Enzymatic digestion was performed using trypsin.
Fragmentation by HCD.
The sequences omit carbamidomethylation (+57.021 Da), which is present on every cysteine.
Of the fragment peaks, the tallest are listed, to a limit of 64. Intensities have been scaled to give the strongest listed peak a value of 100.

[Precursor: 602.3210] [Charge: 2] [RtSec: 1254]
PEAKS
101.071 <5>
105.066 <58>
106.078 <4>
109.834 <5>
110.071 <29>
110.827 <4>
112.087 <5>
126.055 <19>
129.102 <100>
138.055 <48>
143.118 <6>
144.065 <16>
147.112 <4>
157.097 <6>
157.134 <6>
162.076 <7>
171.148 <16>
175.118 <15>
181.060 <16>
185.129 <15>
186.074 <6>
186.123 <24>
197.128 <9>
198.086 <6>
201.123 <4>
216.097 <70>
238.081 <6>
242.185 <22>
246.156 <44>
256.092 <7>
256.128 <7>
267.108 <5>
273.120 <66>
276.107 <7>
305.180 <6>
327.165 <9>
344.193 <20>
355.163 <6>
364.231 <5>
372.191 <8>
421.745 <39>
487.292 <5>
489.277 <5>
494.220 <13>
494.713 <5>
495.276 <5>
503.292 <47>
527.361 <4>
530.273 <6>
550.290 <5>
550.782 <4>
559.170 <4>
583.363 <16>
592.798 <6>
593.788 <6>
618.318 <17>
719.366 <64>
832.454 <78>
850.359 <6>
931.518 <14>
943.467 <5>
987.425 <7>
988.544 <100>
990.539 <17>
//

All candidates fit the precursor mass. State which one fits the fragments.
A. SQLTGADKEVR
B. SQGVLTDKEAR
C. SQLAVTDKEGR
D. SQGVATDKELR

Option B: SQGVLTDKEAR. How many b and y ions match? 3 for A, 11 for B, 4 for C and 7 for D.

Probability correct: 99%
Fragment ions:
101.071,immonium Q
112.087,immonium R-NH3
129.102,int GV-CO
157.097,int GV
175.118,y1
198.086,b2-H2O
216.097,b2
246.156,y2
256.092,b3-NH3
273.120,b3
344.193,a4
355.163,b4-NH3
372.191,b4
503.292,y4
550.290,y10-NH3 2+
618.318,y5
719.366,y6
832.454,y7
931.518,y8
988.544,y9